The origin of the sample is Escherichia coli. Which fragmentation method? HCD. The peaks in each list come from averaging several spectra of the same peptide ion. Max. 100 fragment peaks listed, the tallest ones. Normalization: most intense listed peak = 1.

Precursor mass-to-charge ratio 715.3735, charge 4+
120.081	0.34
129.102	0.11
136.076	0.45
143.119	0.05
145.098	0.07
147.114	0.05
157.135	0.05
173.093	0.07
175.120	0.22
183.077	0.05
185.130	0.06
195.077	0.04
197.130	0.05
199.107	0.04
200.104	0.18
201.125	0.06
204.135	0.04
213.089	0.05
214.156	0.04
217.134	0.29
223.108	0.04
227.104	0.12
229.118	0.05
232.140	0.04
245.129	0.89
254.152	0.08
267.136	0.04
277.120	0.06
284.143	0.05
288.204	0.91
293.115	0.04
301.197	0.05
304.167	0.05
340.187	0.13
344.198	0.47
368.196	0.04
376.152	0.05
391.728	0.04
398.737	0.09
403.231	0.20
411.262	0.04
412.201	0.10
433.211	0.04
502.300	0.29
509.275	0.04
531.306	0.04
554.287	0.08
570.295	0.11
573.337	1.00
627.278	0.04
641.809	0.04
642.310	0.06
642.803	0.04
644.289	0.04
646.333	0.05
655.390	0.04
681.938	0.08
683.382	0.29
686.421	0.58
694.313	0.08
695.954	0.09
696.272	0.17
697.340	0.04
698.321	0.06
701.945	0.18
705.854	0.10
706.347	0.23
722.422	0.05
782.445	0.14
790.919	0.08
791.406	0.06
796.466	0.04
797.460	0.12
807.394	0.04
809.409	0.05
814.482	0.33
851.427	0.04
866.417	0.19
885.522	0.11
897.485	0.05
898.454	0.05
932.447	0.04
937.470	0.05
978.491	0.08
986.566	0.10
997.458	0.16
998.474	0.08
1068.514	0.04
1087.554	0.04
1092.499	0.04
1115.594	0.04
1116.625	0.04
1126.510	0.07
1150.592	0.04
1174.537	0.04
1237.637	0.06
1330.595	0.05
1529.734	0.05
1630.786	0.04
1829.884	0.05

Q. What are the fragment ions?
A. 175.12 -> y1 | 288.20 -> y2 | 403.23 -> y3 | 502.30 -> y4 | 573.34 -> y5 | 686.42 -> y6 | 814.48 -> y7 | 885.52 -> y8 | 986.57 -> y9 | 245.13 -> b2 | 344.20 -> b3 | 570.30 -> b5 | 683.38 -> b6 | 782.45 -> b7 | 790.92 -> b14²⁺ | 796.47 -> y7-H2O | 797.46 -> y7-NH3 | 398.74 -> y7-H2O²⁺ | 978.49 -> b17-H2O²⁺ | 217.13 -> a2 | 655.39 -> a6 | 145.10 -> TA-CO internal | 157.14 -> IA-CO internal | 173.09 -> TA internal | 185.13 -> IA internal | 197.13 -> VP internal | 199.11 -> PE-CO internal | 200.10 -> AQ internal | 201.13 -> DL-CO internal | 227.10 -> PE internal | 229.12 -> DL internal | 284.14 -> PW internal | 293.12 -> YE internal | 340.19 -> PEL internal | 412.20 -> PWQ internal | 554.29 -> PELVD internal | 120.08 -> immonium F | 136.08 -> immonium Y

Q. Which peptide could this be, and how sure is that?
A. PFVPELVDGKPWQSYETAQIAVDLR (0.99)

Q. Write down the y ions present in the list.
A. y1, y2, y3, y4, y5, y6, y7, y8 and y9.

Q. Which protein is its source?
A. Inducible ornithine decarboxylase (speF, P24169), residues 444 to 468.

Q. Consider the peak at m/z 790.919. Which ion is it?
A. The peak at m/z 790.919 comes from b14²⁺, that is, the first 14 residues (PFVPELVDGKPWQS), charge 2+.

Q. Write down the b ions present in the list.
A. b2, b3, b5, b6, b7 and b14.